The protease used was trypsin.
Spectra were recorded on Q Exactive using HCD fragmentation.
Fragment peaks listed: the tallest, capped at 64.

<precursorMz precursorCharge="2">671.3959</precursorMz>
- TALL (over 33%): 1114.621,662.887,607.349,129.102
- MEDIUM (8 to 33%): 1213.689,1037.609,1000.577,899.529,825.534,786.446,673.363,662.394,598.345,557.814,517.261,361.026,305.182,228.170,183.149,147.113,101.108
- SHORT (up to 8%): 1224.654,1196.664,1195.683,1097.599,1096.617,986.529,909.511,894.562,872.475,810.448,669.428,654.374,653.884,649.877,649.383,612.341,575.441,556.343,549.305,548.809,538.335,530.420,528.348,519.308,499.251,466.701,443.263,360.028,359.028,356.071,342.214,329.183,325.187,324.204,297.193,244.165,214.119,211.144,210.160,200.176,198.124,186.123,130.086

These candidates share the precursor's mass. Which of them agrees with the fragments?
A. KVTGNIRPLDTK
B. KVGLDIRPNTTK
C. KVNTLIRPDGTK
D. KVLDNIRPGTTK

Answer: C

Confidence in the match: very strong
Marked peaks: 129.10 y1-H2O; 1114.62 y10; 662.89 parent-NH3²⁺; 607.35 y11²⁺; 305.18 y3; 662.39 parent-H2O²⁺; 1213.69 y11; 786.45 y7; 1037.61 b9; 557.81 y10²⁺; 1000.58 y9; 899.53 y8; 673.36 y6; 147.11 y1; 228.17 b2; 517.26 y5; 101.11 a1; 598.35 b11²⁺; 825.53 b7; 1097.60 y10-NH3; 1096.62 y10-H2O; 130.09 y1-NH3; 556.34 b5; 519.31 b9²⁺; 210.16 b2-H2O; 669.43 b6; 1195.68 b11; 342.21 b3; 200.18 a2; 325.19 b3-NH3; 211.14 b2-NH3; 214.12 int(VN); 528.35 a5; 186.12 int(VN-CO); 1196.66 y11-NH3; 538.34 b5-H2O; 499.25 y5-H2O; 324.20 b3-H2O; 443.26 b4; 549.31 y10-NH3²⁺; 548.81 y10-H2O²⁺; 329.18 int(NTL)